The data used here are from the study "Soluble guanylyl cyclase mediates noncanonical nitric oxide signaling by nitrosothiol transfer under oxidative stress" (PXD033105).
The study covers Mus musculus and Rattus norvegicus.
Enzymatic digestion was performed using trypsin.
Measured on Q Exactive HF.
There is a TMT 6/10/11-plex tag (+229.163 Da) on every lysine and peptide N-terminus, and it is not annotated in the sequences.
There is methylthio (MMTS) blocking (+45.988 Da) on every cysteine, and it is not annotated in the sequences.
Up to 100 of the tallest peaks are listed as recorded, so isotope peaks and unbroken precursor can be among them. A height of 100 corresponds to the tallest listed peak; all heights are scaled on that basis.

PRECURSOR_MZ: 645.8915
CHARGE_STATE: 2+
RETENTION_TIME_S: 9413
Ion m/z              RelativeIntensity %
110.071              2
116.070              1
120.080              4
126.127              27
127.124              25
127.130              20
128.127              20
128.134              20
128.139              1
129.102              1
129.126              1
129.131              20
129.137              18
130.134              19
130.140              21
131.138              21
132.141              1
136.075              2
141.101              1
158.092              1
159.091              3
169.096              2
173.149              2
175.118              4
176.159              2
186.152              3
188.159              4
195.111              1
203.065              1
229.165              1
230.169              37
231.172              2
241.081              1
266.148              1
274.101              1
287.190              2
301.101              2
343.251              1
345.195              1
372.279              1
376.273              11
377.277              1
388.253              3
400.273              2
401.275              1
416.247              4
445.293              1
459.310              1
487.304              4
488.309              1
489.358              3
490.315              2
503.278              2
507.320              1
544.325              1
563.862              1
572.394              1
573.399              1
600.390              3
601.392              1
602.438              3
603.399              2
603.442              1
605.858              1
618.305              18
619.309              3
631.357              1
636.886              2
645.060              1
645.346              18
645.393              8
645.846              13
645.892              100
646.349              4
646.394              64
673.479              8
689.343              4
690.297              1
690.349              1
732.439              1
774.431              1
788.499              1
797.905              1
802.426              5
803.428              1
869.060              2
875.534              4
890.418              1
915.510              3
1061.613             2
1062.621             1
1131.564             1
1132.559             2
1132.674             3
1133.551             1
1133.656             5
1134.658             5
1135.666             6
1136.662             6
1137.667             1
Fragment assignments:
- 126.127: tag reporter
- 127.124: tag reporter
- 127.130: tag reporter
- 128.127: tag reporter
- 128.134: tag reporter
- 128.139: tag reporter
- 129.126: tag reporter
- 129.131: tag reporter
- 129.137: tag reporter
- 130.134: tag reporter
- 130.140: tag reporter
- 131.138: tag reporter
- 132.141: tag reporter isotope
- 159.091: W immonium
- 230.169: whole tag
- 231.172: whole tag isotope
- 274.101: SDA internal
- 376.273: y1
- 377.277: y1 isotope
- 388.253: a1
- 416.247: b1
- 489.358: y2
- 503.278: b2
- 602.438: y3
- 603.442: y3 isotope
- 618.305: b3
- 619.309: b3 isotope
- 636.886: precursor-H2O²⁺
- 645.892: precursor²⁺
- 646.394: precursor²⁺ isotope
- 673.479: y4
- 689.343: b4
- 690.349: b4 isotope
- 774.431: a5
- 788.499: y5
- 802.426: b5
- 803.428: b5 isotope
- 875.534: y6
- 915.510: b6
What it could be:
  WSDALIK, firm
Mods: only the fixed ones | Molecular formula: C55[13C]8H101N11[15N]2O15 | Calculated mass: 1289.7749 Da | Mass error: -5.0 ppm | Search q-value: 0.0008 | Measured neutral mass: 1289.768 Da